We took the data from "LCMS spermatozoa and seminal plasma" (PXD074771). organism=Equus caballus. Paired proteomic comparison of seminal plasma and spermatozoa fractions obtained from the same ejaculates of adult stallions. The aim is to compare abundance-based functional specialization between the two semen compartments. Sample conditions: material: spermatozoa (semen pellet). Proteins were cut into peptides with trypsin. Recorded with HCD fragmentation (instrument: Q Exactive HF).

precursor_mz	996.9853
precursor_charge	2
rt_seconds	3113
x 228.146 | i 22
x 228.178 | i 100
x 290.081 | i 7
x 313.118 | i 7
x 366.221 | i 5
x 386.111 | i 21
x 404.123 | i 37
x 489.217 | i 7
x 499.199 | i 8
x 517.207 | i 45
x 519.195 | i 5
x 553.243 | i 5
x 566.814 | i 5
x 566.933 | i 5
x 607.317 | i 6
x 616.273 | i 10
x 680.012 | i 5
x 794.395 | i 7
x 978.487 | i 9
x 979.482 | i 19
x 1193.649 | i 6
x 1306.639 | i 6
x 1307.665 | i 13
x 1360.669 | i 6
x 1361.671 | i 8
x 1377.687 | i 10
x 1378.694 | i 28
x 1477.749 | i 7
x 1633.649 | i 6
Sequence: [Formyl]-TC[Carbamidomethyl]NLVANTLGQWNQAFK
Match confidence: 35%
Alternative assignments: anything else - 65%
Measured neutral mass: 1991.956 Da
Peak annotations: b2 = 290.081 | b3-H2O = 386.111 | b3 = 404.123 | b4-H2O = 499.199 | b4 = 517.207 | y5 = 607.317 | b5 = 616.273 | y8 = 978.487 | y11 = 1306.639 | y12-NH3 = 1360.669 | y12-NH3 isotope = 1361.671 | y12 = 1377.687